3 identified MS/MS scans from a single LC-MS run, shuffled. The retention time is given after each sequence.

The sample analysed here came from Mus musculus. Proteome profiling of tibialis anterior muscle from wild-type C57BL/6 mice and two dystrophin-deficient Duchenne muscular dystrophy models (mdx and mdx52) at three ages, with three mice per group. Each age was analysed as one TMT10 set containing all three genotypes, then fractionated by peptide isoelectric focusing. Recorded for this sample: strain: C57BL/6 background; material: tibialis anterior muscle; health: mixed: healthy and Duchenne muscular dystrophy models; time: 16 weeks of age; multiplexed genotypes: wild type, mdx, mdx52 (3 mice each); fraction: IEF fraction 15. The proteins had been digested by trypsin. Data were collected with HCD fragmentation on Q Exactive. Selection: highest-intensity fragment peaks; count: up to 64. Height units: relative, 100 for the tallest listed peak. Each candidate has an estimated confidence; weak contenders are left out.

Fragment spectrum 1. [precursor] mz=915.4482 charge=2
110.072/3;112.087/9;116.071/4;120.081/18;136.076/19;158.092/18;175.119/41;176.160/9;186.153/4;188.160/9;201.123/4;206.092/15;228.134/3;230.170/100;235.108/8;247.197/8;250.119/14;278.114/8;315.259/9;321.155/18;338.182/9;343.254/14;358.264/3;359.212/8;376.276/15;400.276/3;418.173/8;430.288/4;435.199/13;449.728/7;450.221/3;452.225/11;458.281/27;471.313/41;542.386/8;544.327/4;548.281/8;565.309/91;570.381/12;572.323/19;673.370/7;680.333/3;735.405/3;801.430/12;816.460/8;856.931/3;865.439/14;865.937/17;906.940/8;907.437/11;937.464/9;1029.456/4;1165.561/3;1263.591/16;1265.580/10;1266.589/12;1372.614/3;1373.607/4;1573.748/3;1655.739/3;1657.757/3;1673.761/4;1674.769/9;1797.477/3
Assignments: intact tag = 230.170; y4 = 565.309; y1 = 175.119; b1 = 458.281; imm Y = 136.076; b2 = 572.323; y1-NH3 = 158.092; y2-NH3 = 321.155; imm F = 120.081; int NY-CO = 250.119; y3-NH3 = 435.199; b8 13C = 1266.589; b4 = 801.430; y3 = 452.225; precursor-NH3^2 13C = 907.437; b8 = 1265.580; y2 = 338.182; imm R-NH3 = 112.087; precursor-NH3^2 = 906.940; y4-NH3 = 548.281; int NY = 278.114; int FS = 235.108; b3 = 673.370; a1 = 430.288; y11 13C = 1373.607; a2 = 544.327; y8 = 1029.456; int IN = 228.134; y5 = 680.333; y11 = 1372.614
Best hit: [+229.1629]-K[+100.0160]NTQDFSDINYR
Reliability: 90%
Also possible: -
Elution time: 40.2 minutes

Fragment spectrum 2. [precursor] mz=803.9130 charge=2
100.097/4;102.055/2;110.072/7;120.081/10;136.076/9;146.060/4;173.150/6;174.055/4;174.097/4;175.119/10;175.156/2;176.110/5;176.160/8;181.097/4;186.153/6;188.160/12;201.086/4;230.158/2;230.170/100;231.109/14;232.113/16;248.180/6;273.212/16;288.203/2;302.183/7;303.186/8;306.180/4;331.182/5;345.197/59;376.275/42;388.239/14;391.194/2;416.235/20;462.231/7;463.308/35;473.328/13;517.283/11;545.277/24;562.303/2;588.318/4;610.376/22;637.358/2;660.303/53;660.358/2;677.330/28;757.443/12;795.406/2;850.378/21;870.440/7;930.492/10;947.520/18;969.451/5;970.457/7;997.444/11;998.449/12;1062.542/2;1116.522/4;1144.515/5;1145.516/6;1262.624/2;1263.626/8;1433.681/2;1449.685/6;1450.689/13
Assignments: intact tag = 230.170; b1 = 345.197; b4 = 660.303; y1 = 376.275; y2 = 463.308; b3 = 545.277; y3 = 610.376; b5 = 850.378; b2 = 416.235; y5 = 947.520; a2 = 388.239; y4 = 757.443; b6 13C = 998.449; b6 = 997.444; a3 = 517.283; y5-NH3 = 930.492; imm F = 120.081; b7 13C = 1145.516; b7 = 1144.515; a6 = 969.451; int AE = 201.086; a7 = 1116.522; y6 = 1062.542; y8 = 1262.624; imm E = 102.055
Best hit: [+229.1629]-DAEDW[+3.9949]FFSK[+229.1629]
Reliability: 90%
Also possible: -
Elution time: 55.0 minutes

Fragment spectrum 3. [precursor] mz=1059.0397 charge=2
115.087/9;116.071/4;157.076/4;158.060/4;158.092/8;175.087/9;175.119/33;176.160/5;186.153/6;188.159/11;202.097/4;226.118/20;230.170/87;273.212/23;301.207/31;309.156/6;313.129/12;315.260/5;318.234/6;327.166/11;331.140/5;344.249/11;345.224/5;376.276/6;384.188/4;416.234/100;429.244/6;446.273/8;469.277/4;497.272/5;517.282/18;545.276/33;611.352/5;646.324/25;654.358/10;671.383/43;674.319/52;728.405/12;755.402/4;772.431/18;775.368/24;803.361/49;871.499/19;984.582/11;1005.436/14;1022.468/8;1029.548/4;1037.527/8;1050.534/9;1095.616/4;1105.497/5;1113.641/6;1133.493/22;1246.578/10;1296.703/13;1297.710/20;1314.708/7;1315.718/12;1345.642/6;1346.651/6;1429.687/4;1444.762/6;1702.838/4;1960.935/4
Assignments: b2 = 416.234; intact tag = 230.170; b4 = 674.319; b5 = 803.361; y6 = 671.383; b3 = 545.276; y1 = 175.119; b1 = 301.207; a4 = 646.324; a5 = 775.368; a1 = 273.212; b7 = 1133.493; int PQ = 226.118; y11-H2O 13C = 1297.710; y8 = 871.499; a3 = 517.282; y7 = 772.431; b6 = 1005.436; y11-H2O = 1296.703; y9 = 984.582; int TPQ = 327.166; b8 = 1246.578; y6-NH3 = 654.358; precursor-NH3^2 = 1050.534; y1-NH3 = 158.092; y4 = 446.273; y11 = 1314.708; y4-NH3 = 429.244; b9 13C = 1346.651; int TPQ-H2O = 309.156; b9 = 1345.642; a7 = 1105.497; int W[+15.9949]Q = 331.140; y3 = 345.224; int PQTGL = 497.272; y7-NH3 = 755.402; int PQTG = 384.188; y10-NH3 = 1095.616
Best hit: [+229.1629]-ADEEEW[+15.9949]QIVTPQTGLR
Reliability: 90%
Also possible: -
Elution time: 45.5 minutes